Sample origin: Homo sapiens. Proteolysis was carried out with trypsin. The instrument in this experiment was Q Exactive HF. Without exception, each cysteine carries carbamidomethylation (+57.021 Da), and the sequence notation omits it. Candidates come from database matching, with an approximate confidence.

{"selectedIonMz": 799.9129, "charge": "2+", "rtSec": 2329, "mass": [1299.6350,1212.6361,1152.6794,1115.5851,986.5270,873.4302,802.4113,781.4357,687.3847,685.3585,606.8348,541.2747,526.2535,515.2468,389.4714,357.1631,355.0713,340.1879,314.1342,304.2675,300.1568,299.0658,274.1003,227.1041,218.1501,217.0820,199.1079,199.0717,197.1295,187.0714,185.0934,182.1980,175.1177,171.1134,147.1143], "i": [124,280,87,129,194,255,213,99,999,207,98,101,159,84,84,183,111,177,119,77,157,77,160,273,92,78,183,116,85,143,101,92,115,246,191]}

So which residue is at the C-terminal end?
Lysine, i.e. K.

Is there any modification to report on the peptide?
Negative.

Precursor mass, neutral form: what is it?
By the relation M = (m/z − 1.00728) × 2, M is 1597.811 Da.

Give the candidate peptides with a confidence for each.
LGESPELADPCVLAK
Posterior probability: 0.99
Lower-ranked matches: -

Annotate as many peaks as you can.
147.11 y1, 218.15 y2, 687.38 y6, 802.41 y7, 986.53 y9, 1115.59 y10, 1212.64 y11, 171.11 b2, 300.16 b3, 185.09 internal-SP, 187.07 internal-GE, 199.07 internal-ES-H2O, 199.11 internal-PE-CO, 217.08 internal-ES, 227.10 internal-PE, 314.13 internal-ESP, 340.19 internal-PEL, 357.16 internal-PCV, 526.25 internal-PELAD